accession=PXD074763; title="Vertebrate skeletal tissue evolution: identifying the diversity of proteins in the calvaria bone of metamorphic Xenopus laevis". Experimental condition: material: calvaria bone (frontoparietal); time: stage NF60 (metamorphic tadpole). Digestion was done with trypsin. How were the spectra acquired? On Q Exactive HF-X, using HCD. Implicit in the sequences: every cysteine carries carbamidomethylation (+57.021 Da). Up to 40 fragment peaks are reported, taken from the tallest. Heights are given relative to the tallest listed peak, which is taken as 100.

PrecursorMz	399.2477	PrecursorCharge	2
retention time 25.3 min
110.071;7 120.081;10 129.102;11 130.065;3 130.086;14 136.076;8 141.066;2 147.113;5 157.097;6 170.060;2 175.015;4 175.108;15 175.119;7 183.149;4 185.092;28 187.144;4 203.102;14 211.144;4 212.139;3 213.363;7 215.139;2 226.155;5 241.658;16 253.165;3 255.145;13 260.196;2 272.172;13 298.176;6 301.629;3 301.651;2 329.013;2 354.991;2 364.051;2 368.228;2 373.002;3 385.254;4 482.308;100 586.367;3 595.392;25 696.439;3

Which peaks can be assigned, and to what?
175.119: y1
272.172: y2
385.254: y3
482.308: y4
241.658: y4^2
595.392: y5
696.439: y6
203.102: b2
255.145: y2-NH3
368.228: y3-NH3
185.092: b2-H2O
298.176: b3-H2O
175.108: a2
183.149: LP-CO internal
187.144: TL-CO internal
211.144: LP internal
215.139: TL internal

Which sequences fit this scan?
TTLPLPR, probability 0.99

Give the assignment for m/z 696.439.
The ion y6 accounts for m/z 696.439: the last 6 residues (TLPLPR), charge 1+.